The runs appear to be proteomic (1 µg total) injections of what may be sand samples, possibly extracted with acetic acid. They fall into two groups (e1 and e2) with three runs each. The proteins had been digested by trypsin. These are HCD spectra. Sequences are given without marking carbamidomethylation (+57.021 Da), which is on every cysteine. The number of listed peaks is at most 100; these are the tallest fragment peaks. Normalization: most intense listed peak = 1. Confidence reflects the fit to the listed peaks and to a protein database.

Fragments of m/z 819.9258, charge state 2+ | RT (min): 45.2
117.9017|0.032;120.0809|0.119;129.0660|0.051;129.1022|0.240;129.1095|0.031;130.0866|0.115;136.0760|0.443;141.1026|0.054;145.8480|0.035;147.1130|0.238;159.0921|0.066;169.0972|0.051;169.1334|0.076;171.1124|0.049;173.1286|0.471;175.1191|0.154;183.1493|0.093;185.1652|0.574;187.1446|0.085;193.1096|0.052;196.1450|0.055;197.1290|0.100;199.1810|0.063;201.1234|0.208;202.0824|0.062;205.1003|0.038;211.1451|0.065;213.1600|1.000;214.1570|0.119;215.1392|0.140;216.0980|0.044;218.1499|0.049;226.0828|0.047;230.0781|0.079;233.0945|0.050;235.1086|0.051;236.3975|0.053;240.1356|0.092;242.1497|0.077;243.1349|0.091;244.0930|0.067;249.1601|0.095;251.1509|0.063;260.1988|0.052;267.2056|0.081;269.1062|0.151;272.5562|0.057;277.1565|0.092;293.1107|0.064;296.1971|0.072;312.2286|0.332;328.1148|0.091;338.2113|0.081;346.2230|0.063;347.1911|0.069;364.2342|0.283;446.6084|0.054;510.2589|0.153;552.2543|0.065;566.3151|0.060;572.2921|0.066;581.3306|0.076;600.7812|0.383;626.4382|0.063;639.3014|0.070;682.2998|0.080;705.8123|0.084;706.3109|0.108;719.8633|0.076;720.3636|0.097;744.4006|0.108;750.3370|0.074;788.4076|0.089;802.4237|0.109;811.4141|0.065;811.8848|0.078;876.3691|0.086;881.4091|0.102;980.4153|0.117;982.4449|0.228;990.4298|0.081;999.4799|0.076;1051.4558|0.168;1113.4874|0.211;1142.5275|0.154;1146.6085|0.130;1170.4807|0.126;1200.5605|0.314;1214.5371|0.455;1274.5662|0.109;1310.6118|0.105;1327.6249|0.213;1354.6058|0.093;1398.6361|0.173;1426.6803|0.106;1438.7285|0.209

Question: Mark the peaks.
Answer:
147.1130,y1 +K
347.1911,y3 +AE
510.2589,y4 +Y
639.3014,y5 +E
881.4091,y7 +NQ
982.4449,y8 +T
1113.4874,y9 +M
1214.5371,y10 +T
1327.6249,y11 +L
1426.6803,y12 +V
213.1600,b2 +VL
312.2286,b3 +V
129.1022,y1-H2O
130.0866,y1-NH3
750.3370,y6-NH3
1310.6118,y11-NH3
185.1652,a2
811.4141,precursor-NH3^2
136.0760,Y immonium

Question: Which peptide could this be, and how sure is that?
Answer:
1) VLVLTMTNQEYAEK, very strong

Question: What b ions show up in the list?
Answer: b2 and b3.

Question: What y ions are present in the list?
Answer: y1, y3, y4, y5, y7, y8, y9, y10, y11 and y12.

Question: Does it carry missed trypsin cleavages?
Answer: Missed sites: 0.

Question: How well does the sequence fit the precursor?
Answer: Error in ppm: +2.2 (calculated m/z 819.9240).